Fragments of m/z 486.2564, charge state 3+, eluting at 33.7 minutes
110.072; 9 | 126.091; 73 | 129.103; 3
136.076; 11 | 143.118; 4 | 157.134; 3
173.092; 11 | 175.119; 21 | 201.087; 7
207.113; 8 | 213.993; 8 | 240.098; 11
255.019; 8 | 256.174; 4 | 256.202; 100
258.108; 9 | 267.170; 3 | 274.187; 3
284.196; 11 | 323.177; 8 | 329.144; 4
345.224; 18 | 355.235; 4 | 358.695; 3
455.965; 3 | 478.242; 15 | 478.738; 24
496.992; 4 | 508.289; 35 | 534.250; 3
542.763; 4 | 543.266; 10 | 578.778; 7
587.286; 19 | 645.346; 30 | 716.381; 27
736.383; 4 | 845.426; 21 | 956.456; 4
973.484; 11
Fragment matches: {"110.072": "imm(H)", "136.076": "imm(Y)", "143.118": "a1", "173.092": "internal-AE-28", "175.119": "y1", "201.087": "internal-AE", "240.098": "internal-EQ-18", "256.174": "y2-18", "256.202": "a2", "258.108": "internal-EQ", "267.170": "b2-17", "274.187": "y2", "284.196": "b2", "323.177": "y5^2+", "329.144": "internal-AEQ", "345.224": "y3", "355.235": "b3", "358.695": "y6^2+", "478.242": "y8-18^2+", "478.738": "y8-17^2+", "508.289": "y4", "542.763": "y9-18^2+", "578.778": "y10-17^2+", "587.286": "y10^2+", "645.346": "y5", "716.381": "y6", "845.426": "y7", "956.456": "y8-17", "973.484": "y8"}
Best match: (+42.01)-KLAEQEAHYAVR
Match probability: 99%
Alternative assignments: n/a
Molecular formula: C64H101N19O20; Calculated mass: 1455.7470 Da; Precursor error: +0.2 ppm; Backbone bonds with an ion: 10 of 11; Measured neutral mass: 1455.747 Da; Order not fixed by the main ion series: K1-L2

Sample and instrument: Organism: Homo sapiens. The digest was prepared with trypsin. The fragmentation method was HCD.